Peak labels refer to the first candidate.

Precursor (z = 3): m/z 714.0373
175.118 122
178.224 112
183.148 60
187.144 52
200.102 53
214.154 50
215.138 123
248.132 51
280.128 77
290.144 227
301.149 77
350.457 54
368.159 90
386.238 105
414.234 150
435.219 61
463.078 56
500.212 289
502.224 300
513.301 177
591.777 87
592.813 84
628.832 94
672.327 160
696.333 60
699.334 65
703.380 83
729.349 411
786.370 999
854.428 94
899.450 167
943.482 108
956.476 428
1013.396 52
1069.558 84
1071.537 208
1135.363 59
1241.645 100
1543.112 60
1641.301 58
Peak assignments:
  175.118 y1
  290.144 y2
  502.224 y4
  672.327 y6
  729.349 y7
  786.370 y8
  899.450 y9
  956.476 y10
  1069.558 y11
  301.149 b4
  414.234 b5
  513.301 b6
  943.482 b12
  1071.537 b13
  1241.645 b15
  854.428 b11-H2O
  386.238 a5
  200.102 internal AQ
Call: TGAALVGGSSAAQIGIGGGLPDDR
Estimated probability: 0.99
Modifications: none | Molecular formula: C89H150N28O33 | Calculated monoisotopic mass: 2139.0920 Da | Precursor error: -0.9 ppm | Bonds covered: 13 of 23 | Protein match: Metallo-beta-lactamase superfamily protein (MSMEG_6071, A0R555) | Residues: 108-131 | Protein's organism: Mycolicibacterium smegmatis | Residues whose order the peaks leave open: T1-A4, G7-A12, G19-L20, P21-D22

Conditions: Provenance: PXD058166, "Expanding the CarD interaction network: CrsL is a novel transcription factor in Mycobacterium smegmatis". Sampled organism(s): Mycolicibacterium smegmatis. Anti-FLAG M2 resin immunoprecipitation from lysates, elution with 3x FLAG peptide, tryptic digestion; nanoLC on Acclaim PepMap100 50 cm column coupled to Orbitrap Fusion Lumos, label-free. Sample details: material: cells; genotype: CarD-FLAG; treatment: anhydrotetracycline induction; dose: 1 ng/mL anhydrotetracycline; time: stationary phase (24 h); medium: Middlebrook 7H9 with 0.2% glycerol and 0.05% Tween 80; extract: anti-FLAG immunoprecipitation eluate. Digested with trypsin. MS instrument: Orbitrap Fusion Lumos | fragmentation: HCD.